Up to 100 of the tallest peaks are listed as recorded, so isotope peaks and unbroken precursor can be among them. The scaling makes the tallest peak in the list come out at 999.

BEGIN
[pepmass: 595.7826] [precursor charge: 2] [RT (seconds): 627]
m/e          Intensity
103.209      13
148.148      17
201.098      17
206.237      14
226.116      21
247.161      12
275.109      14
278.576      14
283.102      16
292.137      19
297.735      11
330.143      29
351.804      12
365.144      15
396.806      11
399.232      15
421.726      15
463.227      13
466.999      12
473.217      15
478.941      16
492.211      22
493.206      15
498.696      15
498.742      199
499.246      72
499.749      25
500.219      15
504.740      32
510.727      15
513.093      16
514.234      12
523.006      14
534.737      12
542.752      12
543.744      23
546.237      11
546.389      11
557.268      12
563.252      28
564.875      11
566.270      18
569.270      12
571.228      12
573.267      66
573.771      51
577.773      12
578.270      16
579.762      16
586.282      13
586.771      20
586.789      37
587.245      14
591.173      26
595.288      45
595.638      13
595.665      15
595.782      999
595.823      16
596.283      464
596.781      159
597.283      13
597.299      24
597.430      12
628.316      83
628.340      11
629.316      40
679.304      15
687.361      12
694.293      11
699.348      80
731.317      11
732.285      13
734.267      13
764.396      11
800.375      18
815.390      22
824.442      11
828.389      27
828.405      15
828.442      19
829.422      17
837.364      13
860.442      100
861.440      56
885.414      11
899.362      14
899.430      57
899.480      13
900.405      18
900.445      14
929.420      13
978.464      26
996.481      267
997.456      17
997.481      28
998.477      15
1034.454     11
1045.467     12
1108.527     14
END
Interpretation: [Carbamidomethyl]-HPAEAPNNGAR
P(correct): 0.50
Not ruled out: H[Carbamidomethyl]PAEAPNNGAR (prob. 0.40)
From protein: Insulin receptor substrate 4 (IRS4, O14654)
Measured neutral mass: 1189.551 Da
Annotation for the first candidate: 595.782 [parent++]; 596.283 [parent++ iso1]; 996.481 [y10+]; 498.742 [y10++]; 596.781 [parent++ iso2]; 628.316 [y6+]; 699.348 [y7+]; 499.246 [y10++ iso1]; 899.430 [y9+]; 629.316 [y6+ iso1]; 586.789 [parent-H2O++]; 563.252 [b5+]; 997.481 [y10+ iso1]; 828.389 [y8+]; 978.464 [y10-H2O+]; 499.749 [y10++ iso2]; 492.211 [b4+]; 292.137 [b2+]; 500.219 [b10-NH3++]; 998.477 [y10+ iso2]; 473.217 [b9++]; 597.283 [parent++ iso3]; 514.234 [y5-NH3+]

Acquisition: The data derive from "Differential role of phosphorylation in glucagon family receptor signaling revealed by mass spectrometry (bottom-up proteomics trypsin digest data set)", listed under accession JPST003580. Sample organism: Homo sapiens. Recorded for this sample: strain: FreeStyle 293-F; material: cells; treatment: GIP (1-42); dose: 1 µM; time: 10 min. Proteins were cut into peptides with trypsin.